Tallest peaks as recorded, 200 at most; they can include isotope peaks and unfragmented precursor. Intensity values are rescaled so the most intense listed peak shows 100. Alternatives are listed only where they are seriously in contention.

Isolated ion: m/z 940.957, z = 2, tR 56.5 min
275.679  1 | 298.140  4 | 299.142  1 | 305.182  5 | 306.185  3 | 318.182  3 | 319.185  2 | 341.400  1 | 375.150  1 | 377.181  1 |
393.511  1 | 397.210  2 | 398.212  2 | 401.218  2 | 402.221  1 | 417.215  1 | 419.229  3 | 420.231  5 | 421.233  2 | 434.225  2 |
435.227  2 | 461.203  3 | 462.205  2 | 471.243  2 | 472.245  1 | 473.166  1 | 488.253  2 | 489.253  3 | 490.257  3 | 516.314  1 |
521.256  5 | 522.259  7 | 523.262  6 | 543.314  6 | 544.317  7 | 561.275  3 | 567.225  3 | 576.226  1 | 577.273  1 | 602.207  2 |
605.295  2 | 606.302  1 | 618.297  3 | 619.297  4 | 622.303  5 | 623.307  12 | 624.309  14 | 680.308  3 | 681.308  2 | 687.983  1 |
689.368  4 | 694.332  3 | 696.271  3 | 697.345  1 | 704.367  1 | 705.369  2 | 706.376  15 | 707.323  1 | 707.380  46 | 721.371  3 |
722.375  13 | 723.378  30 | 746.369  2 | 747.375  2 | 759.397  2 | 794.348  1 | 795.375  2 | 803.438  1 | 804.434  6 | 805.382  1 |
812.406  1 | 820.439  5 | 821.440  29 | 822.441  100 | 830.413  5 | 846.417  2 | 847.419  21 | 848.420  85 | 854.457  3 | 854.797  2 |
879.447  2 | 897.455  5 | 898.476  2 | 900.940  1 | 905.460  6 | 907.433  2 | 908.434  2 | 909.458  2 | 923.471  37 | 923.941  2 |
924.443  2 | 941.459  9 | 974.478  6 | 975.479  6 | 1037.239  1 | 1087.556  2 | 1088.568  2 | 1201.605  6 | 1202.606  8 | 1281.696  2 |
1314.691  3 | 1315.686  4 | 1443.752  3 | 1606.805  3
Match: M(+15.99)QYQINIDIDDAGLQK
Confidence: 75%
Alternative assignments: n/a
Annotation: 516.31: y5 | 567.23: b4 | 680.31: b5 | 681.31: b5+i | 746.37: y7 | 794.35: b6 | 907.43: b7 | 908.43: b7+i | 974.48: y9 | 975.48: y9+i | 1087.56: y10 | 1088.57: y10+i | 1201.61: y11 | 1202.61: y11+i | 1314.69: y12 | 1315.69: y12+i

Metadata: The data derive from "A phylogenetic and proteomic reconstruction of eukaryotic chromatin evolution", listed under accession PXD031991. Comparative proteomics of histones and chromatin proteins across eukaryotes and archaea, to map histone post-translational modifications and reconstruct chromatin evolution. Histones were acid-extracted from diverse species and analysed by LC-MS/MS; this deposit holds a single run from Acanthamoeba castellanii. Sample details: organism: Acanthamoeba castellanii; extract: acid-extracted histones. The proteins were cleaved with trypsin. MS instrument: Orbitrap Fusion Lumos | fragmentation: CID.